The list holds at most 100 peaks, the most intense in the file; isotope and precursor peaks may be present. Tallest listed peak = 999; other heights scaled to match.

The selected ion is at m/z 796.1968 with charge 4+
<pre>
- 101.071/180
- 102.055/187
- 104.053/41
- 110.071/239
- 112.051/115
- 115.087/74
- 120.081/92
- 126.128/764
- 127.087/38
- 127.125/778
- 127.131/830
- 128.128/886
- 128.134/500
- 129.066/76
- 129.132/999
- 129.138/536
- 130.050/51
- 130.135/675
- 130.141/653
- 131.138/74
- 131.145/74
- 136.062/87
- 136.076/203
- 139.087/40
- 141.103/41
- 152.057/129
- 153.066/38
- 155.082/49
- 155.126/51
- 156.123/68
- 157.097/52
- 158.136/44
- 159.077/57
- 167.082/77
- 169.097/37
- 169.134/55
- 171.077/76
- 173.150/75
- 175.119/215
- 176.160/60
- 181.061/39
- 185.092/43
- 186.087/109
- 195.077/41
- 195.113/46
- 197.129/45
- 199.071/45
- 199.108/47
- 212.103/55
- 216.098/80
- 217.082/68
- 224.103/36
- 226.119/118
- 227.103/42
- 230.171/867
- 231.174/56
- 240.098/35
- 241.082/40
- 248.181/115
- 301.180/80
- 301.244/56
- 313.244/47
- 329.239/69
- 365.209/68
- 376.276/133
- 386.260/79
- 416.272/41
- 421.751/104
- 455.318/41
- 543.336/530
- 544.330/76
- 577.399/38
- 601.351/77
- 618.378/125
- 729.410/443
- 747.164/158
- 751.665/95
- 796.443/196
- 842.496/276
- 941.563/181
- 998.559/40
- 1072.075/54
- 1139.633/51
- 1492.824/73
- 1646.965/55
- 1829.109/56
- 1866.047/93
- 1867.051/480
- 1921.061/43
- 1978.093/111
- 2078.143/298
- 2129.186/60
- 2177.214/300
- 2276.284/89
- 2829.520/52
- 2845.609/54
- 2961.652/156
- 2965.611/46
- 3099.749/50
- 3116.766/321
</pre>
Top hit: (+229.16)-VSQGQLVVM(+15.99)QPEK(+229.16)FQSK(+229.16)YEPR (very likely)
Chemical formula: C134[13C]12H236N33[15N]3O40S | Monoisotopic mass: 3180.7574 Da | Cleavages seen: 9 of 20 | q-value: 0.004 | Source protein: Protein disulfide-isomerase A4 (PDIA4, P13667) | Organism: Homo sapiens | Measured neutral mass: 3180.758 Da | Residues whose order the peaks leave open: V8-Q10, P11-P20
Assignments: 129.132: reporter ion, 128.128: reporter ion, 230.171: intact tag, 127.131: reporter ion, 127.125: reporter ion, 126.128: reporter ion, 130.135: reporter ion, 130.141: reporter ion, 129.138: reporter ion, 128.134: reporter ion, 1867.051: y11, 729.410: b5, 2177.214: y14-CH4SO, 2078.143: y13-CH4SO, 842.496: b6, 175.119: y1, 136.076: imm. Y, 102.055: imm. E, 941.563: b7, 101.071: imm. Q, 1978.093: y12-NH3, 120.081: imm. F, 2276.284: y15-CH4SO, 601.351: b4, 544.330: b3, 131.138: reporter ion, 131.145: reporter ion, 329.239: b1, 231.174: intact tag isotope, 301.244: a1, 104.053: imm. M, 416.272: b2

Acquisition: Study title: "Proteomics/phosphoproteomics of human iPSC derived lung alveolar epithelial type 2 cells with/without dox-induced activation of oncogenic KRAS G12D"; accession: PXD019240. Sample: Homo sapiens. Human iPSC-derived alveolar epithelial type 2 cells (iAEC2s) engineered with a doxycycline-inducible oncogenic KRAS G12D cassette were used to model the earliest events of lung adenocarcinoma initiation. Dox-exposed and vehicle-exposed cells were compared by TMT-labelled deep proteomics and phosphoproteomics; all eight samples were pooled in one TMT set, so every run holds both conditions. Protein digestion was performed with trypsin. The measurements were made on Q Exactive HF-X. These are deconvoluted peaks, so an ion of higher charge, the precursor included, can appear at its 1+ m/z.